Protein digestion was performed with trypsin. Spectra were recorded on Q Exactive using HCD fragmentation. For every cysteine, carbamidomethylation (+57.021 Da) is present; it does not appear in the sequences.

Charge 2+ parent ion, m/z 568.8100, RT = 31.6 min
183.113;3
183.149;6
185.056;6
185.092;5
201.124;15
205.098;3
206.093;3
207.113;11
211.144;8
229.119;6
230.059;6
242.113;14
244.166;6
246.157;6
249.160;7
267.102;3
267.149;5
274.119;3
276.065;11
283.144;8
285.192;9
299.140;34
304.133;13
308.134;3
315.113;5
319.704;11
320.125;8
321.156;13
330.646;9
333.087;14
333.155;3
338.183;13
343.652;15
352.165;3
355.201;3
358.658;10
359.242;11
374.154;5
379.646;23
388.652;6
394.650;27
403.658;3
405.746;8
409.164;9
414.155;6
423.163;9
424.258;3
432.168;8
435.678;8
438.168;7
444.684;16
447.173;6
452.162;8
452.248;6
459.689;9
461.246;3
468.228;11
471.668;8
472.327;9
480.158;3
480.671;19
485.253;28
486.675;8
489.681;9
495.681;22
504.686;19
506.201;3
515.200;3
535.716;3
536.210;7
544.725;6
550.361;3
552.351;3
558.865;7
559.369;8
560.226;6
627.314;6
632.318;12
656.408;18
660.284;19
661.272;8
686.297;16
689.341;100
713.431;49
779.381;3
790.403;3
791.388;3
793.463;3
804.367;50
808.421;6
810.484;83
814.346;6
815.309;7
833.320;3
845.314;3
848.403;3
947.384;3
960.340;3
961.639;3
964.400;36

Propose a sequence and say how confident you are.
{"YYPGSPLIAR": "secure, 99%"}

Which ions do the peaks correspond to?
246.157 is y2; 359.242 is y3; 472.327 is y4; 285.192 is y5 2+; 656.408 is y6; 713.431 is y7; 810.484 is y8; 405.746 is y8 2+; 552.351 is y5-NH3; 319.704 is y6-H2O 2+; 793.463 is y8-NH3; 299.140 is a2; 242.113 is internal PGS; 355.201 is internal GSPL; 452.248 is internal PGSPL

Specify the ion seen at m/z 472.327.
m/z 472.327 represents y4, namely the last 4 residues (LIAR), charge 1+.